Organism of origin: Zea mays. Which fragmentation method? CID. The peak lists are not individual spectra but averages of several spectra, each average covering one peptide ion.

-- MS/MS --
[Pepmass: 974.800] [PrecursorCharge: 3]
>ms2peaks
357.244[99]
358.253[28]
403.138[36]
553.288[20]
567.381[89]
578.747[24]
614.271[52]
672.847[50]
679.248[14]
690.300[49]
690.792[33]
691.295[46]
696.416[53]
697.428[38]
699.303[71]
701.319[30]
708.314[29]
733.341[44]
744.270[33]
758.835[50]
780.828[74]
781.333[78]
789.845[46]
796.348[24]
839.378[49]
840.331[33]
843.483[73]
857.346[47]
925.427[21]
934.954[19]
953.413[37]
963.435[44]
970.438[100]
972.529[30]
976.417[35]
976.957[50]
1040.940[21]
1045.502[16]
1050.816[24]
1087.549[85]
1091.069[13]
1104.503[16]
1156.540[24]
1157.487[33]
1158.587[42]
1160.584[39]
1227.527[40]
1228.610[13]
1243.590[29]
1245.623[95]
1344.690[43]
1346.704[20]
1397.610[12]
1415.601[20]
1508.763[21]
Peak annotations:
* 970.438 = b8
* 357.244 = y3
* 1245.623 = y11
* 567.381 = y5
* 1087.549 = y9
* 843.483 = y7
* 696.416 = y6
* 976.957 = y18++
* 672.847 = y12++
* 857.346 = b7
* 1344.690 = y12
* 1158.587 = y10
* 1227.527 = b11
* 697.428 = y6 13C
* 953.413 = b8-NH3
* 403.138 = int. SADE
* 744.270 = b6
* 840.331 = b7-NH3
* 972.529 = y8
* 358.253 = y3 13C
* 1415.601 = b13
* 1228.610 = y11-NH3
* 1397.610 = b13-H2O
Sequence: WNC(cam)GPELLGEASTYVSADEFEPLPIK, probability 99%
Elemental formula: C132H196N30O43S
Calculated monoisotopic mass: 2921.3793 Da
Matched intensity: 51%
Cleavages seen: 14 of 25
Stretches of unproven order: W1-E6, G9-A11, S12-T13, P22-L23, P24-K26